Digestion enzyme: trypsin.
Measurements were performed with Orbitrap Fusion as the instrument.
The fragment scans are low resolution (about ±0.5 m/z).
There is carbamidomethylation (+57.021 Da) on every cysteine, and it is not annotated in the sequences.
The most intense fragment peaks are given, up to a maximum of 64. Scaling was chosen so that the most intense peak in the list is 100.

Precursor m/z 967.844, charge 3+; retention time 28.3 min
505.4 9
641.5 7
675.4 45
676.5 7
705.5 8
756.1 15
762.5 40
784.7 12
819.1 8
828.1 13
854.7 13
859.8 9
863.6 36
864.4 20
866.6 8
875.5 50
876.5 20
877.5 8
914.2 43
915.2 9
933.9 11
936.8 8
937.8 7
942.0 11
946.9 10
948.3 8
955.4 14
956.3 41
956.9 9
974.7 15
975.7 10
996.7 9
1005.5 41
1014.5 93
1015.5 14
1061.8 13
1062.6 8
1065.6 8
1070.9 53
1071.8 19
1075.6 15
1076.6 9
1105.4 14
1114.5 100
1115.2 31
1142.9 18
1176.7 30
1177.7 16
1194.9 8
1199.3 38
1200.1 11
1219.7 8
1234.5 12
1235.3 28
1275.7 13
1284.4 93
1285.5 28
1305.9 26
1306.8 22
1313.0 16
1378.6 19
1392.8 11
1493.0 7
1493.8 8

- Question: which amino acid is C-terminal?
  Lysine [K].

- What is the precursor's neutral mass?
  It comes to 2900.510 Da, via (m/z − 1.00728) × 3.

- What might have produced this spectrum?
  YKPVQHIAQQSETGSATTVISGLAVGMK - secure

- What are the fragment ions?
  y5: 505.4
y7: 675.4
y7 13C: 676.5
b12 2+: 705.5
b13 2+: 756.1
y8: 762.5
b14 2+: 784.7
b15-H2O 2+: 819.1
b15 2+: 828.1
b16-H2O 2+ or y18 2+: 854.7
b16 2+: 863.6
b7: 866.6
y9: 875.5
y9 13C: 876.5
b17 2+: 914.2
y10: 974.7
y10 13C: 975.7
b19 2+: 1014.5
b20-H2O 2+: 1061.8
b9: 1065.6
b20 2+: 1070.9
y11: 1075.6
y11 13C: 1076.6
b21 2+: 1114.5
b22 2+: 1142.9
y12: 1176.7
y12 13C: 1177.7
b23 2+: 1199.3
b25 2+: 1284.4
y26 2+: 1305.9
b26 2+: 1313.0
b27 2+: 1378.6
b12-NH3: 1392.8
y16: 1493.0
b13-NH3: 1493.8

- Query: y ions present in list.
  y5, y7, y8, y9, y10, y11, y12, y16 and y26.

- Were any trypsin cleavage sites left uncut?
  Missed sites: 0.